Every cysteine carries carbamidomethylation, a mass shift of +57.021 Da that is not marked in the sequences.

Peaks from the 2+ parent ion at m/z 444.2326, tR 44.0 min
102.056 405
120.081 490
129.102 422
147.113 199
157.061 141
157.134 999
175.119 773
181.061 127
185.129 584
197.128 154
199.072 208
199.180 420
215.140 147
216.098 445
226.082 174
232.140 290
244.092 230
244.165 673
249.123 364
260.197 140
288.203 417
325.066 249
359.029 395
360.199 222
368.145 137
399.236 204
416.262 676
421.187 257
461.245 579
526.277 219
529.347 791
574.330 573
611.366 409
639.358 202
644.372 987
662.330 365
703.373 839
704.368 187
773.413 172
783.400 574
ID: no confident match

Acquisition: Protease for the digest: trypsin. For these measurements the instrument was Q Exactive.